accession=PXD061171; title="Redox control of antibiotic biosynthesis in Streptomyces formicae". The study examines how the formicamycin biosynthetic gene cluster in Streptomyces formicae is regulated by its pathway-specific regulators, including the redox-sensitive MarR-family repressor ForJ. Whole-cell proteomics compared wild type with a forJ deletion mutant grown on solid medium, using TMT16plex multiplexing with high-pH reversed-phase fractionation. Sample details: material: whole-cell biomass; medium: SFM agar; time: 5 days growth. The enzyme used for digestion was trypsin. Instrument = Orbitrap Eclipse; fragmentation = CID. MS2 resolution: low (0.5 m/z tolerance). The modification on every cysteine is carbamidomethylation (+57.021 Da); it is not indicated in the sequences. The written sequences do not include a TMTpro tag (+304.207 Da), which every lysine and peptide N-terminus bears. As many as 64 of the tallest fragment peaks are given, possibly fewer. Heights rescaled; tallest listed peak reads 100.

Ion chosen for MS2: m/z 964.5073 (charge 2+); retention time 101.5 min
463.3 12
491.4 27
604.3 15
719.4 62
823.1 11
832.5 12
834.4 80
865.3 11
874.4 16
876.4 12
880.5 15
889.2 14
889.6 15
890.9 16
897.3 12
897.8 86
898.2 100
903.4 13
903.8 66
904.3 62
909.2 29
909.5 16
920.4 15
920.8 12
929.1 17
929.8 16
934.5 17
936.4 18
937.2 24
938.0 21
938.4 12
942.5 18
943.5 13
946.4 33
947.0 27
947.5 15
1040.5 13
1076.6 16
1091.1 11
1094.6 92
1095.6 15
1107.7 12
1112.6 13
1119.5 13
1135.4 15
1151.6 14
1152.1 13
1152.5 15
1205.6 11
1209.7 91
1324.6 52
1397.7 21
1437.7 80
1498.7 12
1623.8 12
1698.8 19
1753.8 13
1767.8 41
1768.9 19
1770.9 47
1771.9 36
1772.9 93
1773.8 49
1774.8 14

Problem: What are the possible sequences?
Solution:
1. WLDDESSFITAALR, probability 0.99

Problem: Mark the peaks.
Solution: {"1094.6": "y_10", "1209.7": "y_11", "1437.7": "y_13", "834.4": "b_4", "719.4": "b_3", "1324.6": "y_12", "491.4": "b_1", "1397.7": "b_9", "1076.6": "y_10-H2O", "604.3": "b_2", "1095.6": "y_10 iso1", "1753.8": "b_13", "1119.5": "b_7-H2O", "1498.7": "b_10", "463.3": "a_1"}